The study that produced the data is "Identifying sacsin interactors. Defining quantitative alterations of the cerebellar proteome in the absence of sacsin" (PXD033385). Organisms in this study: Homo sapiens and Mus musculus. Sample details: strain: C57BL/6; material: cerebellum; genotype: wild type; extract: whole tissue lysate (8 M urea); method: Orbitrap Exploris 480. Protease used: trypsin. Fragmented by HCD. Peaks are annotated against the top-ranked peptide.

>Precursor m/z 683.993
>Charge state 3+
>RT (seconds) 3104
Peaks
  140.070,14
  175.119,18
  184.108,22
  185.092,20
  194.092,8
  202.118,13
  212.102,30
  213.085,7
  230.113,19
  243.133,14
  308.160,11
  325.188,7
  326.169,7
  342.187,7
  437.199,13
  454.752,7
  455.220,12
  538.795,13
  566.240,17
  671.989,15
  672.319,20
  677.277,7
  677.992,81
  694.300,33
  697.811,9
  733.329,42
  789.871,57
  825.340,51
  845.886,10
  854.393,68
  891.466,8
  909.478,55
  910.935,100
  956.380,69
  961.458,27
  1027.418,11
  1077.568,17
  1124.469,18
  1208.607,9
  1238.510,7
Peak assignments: y1 +R 175.119 | y3 +MM 437.199 | y4 +E 566.240 | y5 +Q 694.300 | y6 +M 825.340 | y7 +M 956.380 | y8 +A 1027.418 | y9 +P 1124.469 | y10 +N 1238.510 | y11^2 +R 697.811 | y12^2 +A 733.329 | y13^2 +L 789.871 | y14^2 +E 854.393 | y15^2 +L 910.935 | y16^2 +T 961.458 | b2 +QT 230.113 | y5-NH3 677.277 | y14-NH3^2 845.886 | b2-H2O 212.102 | b2-NH3 213.085 | b3-H2O 325.188 | b3-NH3 326.169 | b8-NH3 909.478 | b8-H2O^2 454.752 | b10-NH3 1077.568 | b10-H2O^2 538.795 | b11-NH3 1208.607 | a2 202.118 | precursor-H2O^3 677.992 | int. LE 243.133 | int. ARN 342.187
Peptide call: QTLELARNPAMMQEMMR, probability 0.65; alternatively QTLEIARNPAMMQEMMR, probability 0.30
Observed mass: 2048.957 Da